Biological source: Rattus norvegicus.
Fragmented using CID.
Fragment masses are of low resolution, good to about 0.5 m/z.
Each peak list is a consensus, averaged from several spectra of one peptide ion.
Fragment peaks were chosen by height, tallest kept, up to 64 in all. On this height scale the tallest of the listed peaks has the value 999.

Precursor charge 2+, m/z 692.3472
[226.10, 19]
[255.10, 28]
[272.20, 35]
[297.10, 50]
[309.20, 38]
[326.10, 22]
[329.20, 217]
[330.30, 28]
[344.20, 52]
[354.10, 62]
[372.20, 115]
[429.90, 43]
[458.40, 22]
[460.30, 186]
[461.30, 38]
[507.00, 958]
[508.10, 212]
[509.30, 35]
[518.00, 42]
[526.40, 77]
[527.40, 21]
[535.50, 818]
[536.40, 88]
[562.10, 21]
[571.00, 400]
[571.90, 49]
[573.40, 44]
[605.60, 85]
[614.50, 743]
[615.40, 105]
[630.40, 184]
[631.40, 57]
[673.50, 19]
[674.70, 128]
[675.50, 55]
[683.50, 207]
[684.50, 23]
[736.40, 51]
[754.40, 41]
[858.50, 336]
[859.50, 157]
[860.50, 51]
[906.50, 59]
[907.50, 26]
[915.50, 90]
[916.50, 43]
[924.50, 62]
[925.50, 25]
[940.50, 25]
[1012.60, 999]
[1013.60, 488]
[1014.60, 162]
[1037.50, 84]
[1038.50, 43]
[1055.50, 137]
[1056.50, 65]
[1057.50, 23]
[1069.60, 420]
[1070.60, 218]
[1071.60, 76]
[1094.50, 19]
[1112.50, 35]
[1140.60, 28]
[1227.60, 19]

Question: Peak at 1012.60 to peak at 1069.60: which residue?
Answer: Subtraction gives 57.00, which matches the residue mass of glycine (G) (57.02).

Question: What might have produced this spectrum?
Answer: GVSAGPGPMGLMGPR
Estimated confidence: 0.99

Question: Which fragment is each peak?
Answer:
1012.60 → y10+
507.00 → y10++
535.50 → y11++
614.50 → y13++
1013.60 → y10+ 13C
1069.60 → y11+
571.00 → y12++
858.50 → y8+
1070.60 → y11+ 13C
329.20 → y3+
683.50 → precursor-H2O++
460.30 → y4+
630.40 → y6+
859.50 → y8+ 13C
1055.50 → b12+
372.20 → b5+
915.50 → y9+
605.60 → y13-H2O++
1037.50 → b12-H2O+
526.40 → b7+
1056.50 → b12+ 13C
924.50 → b11+
906.50 → b11-H2O+
631.40 → y6+ 13C
344.20 → a5+
736.40 → b9-H2O+
573.40 → y5+
916.50 → y9+ 13C
1038.50 → b12-H2O+ 13C
429.90 → y8++
754.40 → b9+
461.30 → y4+ 13C
272.20 → y2+
1112.50 → b13+
1140.60 → y12+
925.50 → b11+ 13C
458.40 → y9++
527.40 → b7+ 13C
1094.50 → b13-H2O+
226.10 → b3-H2O+
1227.60 → y13+

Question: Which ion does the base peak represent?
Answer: At m/z 1012.60 the ion is y10+, which denotes the last 10 residues (PGPMGLMGPR), charge 1+.

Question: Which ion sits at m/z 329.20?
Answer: The m/z 329.20 peak is y3+, meaning the last 3 residues (GPR), charge 1+.